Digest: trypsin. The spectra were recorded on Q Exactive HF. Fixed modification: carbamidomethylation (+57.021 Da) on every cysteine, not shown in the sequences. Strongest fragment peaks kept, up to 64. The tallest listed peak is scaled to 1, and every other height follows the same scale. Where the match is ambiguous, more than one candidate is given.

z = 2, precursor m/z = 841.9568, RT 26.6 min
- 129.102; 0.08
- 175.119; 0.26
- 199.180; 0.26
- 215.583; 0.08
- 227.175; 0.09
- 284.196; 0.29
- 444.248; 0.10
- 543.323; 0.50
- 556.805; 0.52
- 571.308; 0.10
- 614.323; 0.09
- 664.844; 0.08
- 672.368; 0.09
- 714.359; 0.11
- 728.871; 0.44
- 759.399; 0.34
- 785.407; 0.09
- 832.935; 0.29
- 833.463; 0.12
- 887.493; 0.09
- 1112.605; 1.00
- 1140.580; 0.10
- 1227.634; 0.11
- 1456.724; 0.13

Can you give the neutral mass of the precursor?
1681.899 Da; that is (m/z − 1.00728) times 2.

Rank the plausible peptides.
1) LIGATDPQKSEPGTIR (0.99)

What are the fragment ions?
y1 175.119
a2 199.180
b2 227.175
b3 284.196
y8 2+ 444.248
y5 543.323
y10 2+ 556.805
b6 571.308
y11 2+ 614.323
y12 2+ 664.844
y6 672.368
y14 2+ 728.871
y7 759.399
y15 2+ 785.407
y8 887.493
y10 1112.605
b11 1140.580
y11 1227.634
y14 1456.724